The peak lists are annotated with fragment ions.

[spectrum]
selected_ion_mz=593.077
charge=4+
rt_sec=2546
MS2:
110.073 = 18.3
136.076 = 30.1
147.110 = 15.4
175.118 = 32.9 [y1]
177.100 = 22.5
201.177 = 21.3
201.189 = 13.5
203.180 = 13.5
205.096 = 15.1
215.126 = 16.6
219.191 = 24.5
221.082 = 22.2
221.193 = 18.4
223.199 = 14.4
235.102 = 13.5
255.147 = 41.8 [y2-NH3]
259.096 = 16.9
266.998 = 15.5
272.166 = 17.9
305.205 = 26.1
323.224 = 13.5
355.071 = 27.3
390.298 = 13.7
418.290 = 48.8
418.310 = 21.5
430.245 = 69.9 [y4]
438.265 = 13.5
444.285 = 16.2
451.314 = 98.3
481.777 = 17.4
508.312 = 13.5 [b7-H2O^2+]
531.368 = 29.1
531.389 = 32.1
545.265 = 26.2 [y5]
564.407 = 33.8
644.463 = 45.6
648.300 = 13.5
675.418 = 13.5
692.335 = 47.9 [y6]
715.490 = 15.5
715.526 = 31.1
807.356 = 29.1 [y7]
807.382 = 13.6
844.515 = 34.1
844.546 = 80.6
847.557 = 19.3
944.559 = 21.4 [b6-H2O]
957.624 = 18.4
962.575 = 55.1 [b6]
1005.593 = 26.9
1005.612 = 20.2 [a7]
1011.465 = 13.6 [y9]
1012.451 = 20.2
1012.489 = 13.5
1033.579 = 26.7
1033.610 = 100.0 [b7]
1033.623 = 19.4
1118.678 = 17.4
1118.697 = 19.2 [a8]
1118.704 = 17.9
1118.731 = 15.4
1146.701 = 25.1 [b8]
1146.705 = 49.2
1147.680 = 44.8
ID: [iTRAQ8plex]-RPFGISALIVGFDFDGTPR (near certain)
Chemical formula: C103[13C]7H169N28[15N]O29
Calculated mass: 2368.2846 Da
Share of listed intensity explained: 29%
Cleavages seen: 9 of 18
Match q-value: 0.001
Protein match: Proteasome subunit alpha type (PSMA7, A0ABI7WH12)
Residues: 175-193
Neutral mass: 2368.279 Da
Stretches of unproven order: R1-S6, I9-V10, G11-F12, G16-P18

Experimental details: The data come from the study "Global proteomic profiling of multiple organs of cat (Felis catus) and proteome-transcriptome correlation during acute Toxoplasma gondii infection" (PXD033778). Source organism: Felis catus. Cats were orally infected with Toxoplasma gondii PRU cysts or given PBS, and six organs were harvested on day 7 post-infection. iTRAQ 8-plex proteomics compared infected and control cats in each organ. Sample details: time: 7 days post-infection. Proteins were cut into peptides with trypsin. Instrument: TripleTOF 5600.